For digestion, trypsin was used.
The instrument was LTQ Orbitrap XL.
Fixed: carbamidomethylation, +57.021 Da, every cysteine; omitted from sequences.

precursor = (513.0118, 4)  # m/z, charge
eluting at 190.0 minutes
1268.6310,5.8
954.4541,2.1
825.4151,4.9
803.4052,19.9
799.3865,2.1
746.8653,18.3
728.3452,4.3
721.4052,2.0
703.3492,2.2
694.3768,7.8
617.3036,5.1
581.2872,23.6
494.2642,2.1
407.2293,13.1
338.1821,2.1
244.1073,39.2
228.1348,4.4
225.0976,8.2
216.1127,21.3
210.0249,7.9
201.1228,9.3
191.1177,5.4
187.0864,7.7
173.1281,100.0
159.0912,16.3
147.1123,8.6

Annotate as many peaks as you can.
147.1123 -> y1 | 407.2293 -> y3 | 494.2642 -> y4 | 581.2872 -> y5 | 694.3768 -> y6 | 825.4151 -> y7 | 954.4541 -> y8 | 1268.6310 -> y10 | 703.3492 -> y11^2 | 746.8653 -> y12^2 | 803.4052 -> y13^2 | 201.1228 -> b2 | 173.1281 -> a2 | 216.1127 -> int. GW-28 | 225.0976 -> int. SH | 244.1073 -> int. GW | 338.1821 -> int. ISH | 159.0912 -> immonium W

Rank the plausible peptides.
TVGWISHWKEMLSSPYK
ID confidence: firm

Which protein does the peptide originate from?
Citrate synthase (gltA, Q88FA4), residues 390 to 406.